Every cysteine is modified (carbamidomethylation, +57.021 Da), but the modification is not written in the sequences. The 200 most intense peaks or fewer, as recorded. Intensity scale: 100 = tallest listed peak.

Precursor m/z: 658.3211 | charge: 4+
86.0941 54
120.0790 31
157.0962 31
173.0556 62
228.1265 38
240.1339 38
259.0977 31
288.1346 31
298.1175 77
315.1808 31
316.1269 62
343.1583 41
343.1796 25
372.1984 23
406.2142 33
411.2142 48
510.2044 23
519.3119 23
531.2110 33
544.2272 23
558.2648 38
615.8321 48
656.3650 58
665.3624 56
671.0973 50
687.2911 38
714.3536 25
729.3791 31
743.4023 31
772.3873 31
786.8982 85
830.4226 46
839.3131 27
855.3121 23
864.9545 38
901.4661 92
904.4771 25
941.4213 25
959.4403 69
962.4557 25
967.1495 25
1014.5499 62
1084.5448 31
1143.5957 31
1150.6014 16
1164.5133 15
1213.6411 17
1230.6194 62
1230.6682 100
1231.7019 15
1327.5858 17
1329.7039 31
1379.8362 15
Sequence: EWIEESQGVDGAVSEIASSHLCVK
Confidence in the match: secure, 99%
Elemental formula: C112H176N30O41S
Monoisotopic mass: 2629.2330 Da
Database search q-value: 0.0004
Observed mass: 2629.255 Da
Fragment matches: 86.09 [immonium L/I], 173.06 [internal-DG], 288.13 [a2], 298.12 [b2-H2O], 316.13 [b2], 372.20 [y6^2], 406.21 [y3], 411.21 [b3-H2O], 558.26 [b4], 656.37 [y5], 665.36 [y12^2], 687.29 [b5], 729.38 [y14^2], 743.40 [y6], 772.39 [y22^3], 786.90 [y15^2], 830.42 [y7], 864.95 [y17^2], 901.47 [y8], 941.42 [b8-H2O], 1014.55 [y9], 1143.60 [y10], 1230.62 [y11], 1329.70 [y12]

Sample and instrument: The study profiles the whole proteomes of 7 Helicobacter pylori strains by LC-MS/MS. It searches the data against a non-redundant tryptic peptide database built from 52 sequenced H. pylori genomes, so that strains without a sequenced genome can also be analysed. Strains are clustered by proteome profile and compared with genome-based clustering, and phosphorylation sites are identified. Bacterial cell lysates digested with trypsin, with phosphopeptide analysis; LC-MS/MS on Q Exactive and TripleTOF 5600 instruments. Sample conditions: organism: Helicobacter pylori. The digest was prepared with trypsin.